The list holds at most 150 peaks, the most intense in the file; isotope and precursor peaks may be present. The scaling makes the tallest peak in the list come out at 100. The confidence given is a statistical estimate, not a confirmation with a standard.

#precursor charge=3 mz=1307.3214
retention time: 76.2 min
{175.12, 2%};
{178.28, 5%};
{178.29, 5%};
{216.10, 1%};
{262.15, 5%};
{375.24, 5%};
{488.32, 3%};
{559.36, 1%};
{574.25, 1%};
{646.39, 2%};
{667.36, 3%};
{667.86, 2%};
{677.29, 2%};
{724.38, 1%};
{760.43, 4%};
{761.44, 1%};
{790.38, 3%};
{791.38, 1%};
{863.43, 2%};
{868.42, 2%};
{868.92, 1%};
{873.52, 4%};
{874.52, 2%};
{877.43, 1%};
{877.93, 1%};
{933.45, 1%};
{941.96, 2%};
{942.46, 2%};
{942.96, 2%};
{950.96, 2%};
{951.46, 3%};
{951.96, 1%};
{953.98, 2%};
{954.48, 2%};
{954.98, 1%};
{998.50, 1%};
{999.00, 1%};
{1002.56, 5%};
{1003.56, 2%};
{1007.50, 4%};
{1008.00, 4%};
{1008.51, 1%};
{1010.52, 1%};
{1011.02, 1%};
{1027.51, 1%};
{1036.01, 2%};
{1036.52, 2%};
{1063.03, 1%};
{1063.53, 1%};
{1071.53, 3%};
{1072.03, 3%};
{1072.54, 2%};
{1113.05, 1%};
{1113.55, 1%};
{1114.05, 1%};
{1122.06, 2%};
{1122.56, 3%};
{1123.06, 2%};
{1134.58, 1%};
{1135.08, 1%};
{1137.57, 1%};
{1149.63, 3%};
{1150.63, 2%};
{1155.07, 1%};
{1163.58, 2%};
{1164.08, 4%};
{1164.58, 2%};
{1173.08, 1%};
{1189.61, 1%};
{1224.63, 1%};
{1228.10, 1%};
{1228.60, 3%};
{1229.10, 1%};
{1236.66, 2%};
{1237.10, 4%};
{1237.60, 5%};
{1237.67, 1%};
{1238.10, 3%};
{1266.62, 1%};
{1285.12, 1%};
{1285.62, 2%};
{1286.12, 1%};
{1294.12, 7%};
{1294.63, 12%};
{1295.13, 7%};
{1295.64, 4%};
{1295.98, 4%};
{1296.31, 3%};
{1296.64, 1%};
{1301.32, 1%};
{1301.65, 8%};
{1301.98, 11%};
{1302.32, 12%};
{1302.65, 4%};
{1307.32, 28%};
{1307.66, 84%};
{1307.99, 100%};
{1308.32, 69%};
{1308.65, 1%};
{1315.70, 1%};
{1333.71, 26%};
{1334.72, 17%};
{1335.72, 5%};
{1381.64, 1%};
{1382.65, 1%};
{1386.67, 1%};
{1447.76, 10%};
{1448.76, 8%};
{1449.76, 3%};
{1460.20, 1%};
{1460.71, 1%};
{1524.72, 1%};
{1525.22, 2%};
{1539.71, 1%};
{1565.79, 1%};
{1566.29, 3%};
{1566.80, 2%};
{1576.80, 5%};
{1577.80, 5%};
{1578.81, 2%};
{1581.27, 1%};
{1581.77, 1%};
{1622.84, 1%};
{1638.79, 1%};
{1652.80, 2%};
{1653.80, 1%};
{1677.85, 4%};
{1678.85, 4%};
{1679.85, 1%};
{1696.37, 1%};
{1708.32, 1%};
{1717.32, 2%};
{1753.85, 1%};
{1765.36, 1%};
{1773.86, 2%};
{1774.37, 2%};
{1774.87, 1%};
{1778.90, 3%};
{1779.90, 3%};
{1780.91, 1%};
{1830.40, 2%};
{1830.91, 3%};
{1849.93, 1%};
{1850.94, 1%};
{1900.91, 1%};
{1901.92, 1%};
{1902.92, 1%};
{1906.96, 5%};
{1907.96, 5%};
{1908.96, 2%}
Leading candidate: SQQDAFLPHIEDGTITFIGATTENPSFELNSALLSR
Reliability: very strong, 99%
Molecular formula: C173H267N45O59 | Monoisotopic mass: 3918.9276 Da | Error: +3.8 ppm | Cleavages seen: 28 of 35 | Organism: Escherichia coli | Precursor neutral mass: 3918.942 Da | Order not shown by the fragments: S1-Q2, Q3-F6, P8-I10, G13-T14
Assignments: 175.12 = y1; 216.10 = b2; 262.15 = y2; 375.24 = y3; 488.32 = y4; 559.36 = y5; 646.39 = y6; 667.36 = y12++; 667.86 = y12++ 13C; 677.29 = b6; 724.38 = y13++; 760.43 = y7; 761.44 = y7 13C; 790.38 = b7; 791.38 = b7 13C; 868.42 = b16-H2O++; 868.92 = b16-H2O++ 13C; 873.52 = y8; 874.52 = y8 13C; 877.43 = b16++; 877.93 = b16++ 13C; 941.96 = b17-H2O++; 942.46 = b17-H2O++ 13C; 942.96 = b17-H2O++ 13C2; 950.96 = b17++; 951.46 = b17++ 13C; 951.96 = b17++ 13C2; 953.98 = y18++; 954.48 = y18++ 13C; 954.98 = y18++ 13C2; 998.50 = b18-H2O++; 999.00 = b18-H2O++ 13C; 1002.56 = y9; 1003.56 = y9 13C; 1007.50 = b18++; 1008.00 = b18++ 13C; 1008.51 = b18++ 13C2; 1010.52 = y19++; 1011.02 = y19++ 13C; 1036.01 = b19++; 1036.52 = b19++ 13C; 1063.03 = b20-NH3++; 1063.53 = b20-NH3++ 13C; 1071.53 = b20++; 1072.03 = b20++ 13C; 1072.54 = b20++ 13C2; 1113.05 = b21-H2O++; 1113.55 = b21-H2O++ 13C; 1114.05 = b21-H2O++ 13C2; 1122.06 = b21++; 1122.56 = b21++ 13C; 1123.06 = b21++ 13C2; 1134.58 = y21++; 1135.08 = y21++ 13C; 1137.57 = b10; 1149.63 = y10; 1150.63 = y10 13C; 1163.58 = b22-H2O++; 1164.08 = b22-NH3++; 1164.58 = b22-NH3++ 13C; 1228.10 = b23-H2O++; 1228.60 = b23-NH3++; 1229.10 = b23-NH3++ 13C; 1236.66 = y11; 1237.10 = b23++; 1237.60 = b23++ 13C; 1237.67 = y11 13C; 1238.10 = b23++ 13C2; 1266.62 = b11; 1285.12 = b24-H2O++; 1285.62 = b24-NH3++; 1286.12 = b24-NH3++ 13C; 1294.12 = b24++; 1294.63 = b24++ 13C; 1295.13 = b24++ 13C2; 1301.32 = parent-H2O+++; 1301.65 = parent-NH3+++; 1301.98 = parent-NH3+++ 13C; 1302.32 = parent-NH3+++ 13C2; 1302.65 = parent-NH3+++ 13C3; 1307.32 = parent+++; 1307.66 = parent+++ 13C; 1307.99 = parent+++ 13C2; 1308.32 = parent+++ 13C3; 1315.70 = y12-H2O; 1333.71 = y12; 1334.72 = y12 13C; 1335.72 = y12 13C2; 1381.64 = b12; 1382.65 = b12 13C; 1447.76 = y13; 1448.76 = y13 13C; 1449.76 = y13 13C2; 1539.71 = b14; 1565.79 = y29++; 1566.29 = y29++ 13C; 1566.80 = y29++ 13C2; 1576.80 = y14; 1577.80 = y14 13C; 1578.81 = y14 13C2; 1652.80 = b15; 1653.80 = b15 13C; 1677.85 = y15; 1678.85 = y15 13C; 1679.85 = y15 13C2; 1708.32 = b32-NH3++; 1753.85 = b16; 1778.90 = y16; 1779.90 = y16 13C; 1780.91 = y16 13C2; 1849.93 = y17; 1850.94 = y17 13C; 1900.91 = b17; 1901.92 = b17 13C; 1902.92 = b17 13C2; 1906.96 = y18; 1907.96 = y18 13C; 1908.96 = y18 13C2

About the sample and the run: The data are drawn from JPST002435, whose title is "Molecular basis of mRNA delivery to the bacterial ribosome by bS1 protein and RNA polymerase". Species: Escherichia coli. Recorded for this sample: fraction: peptide SEC fraction 5. The protease used was trypsin. MS/MS on Orbitrap Fusion Lumos, fragmentation by HCD.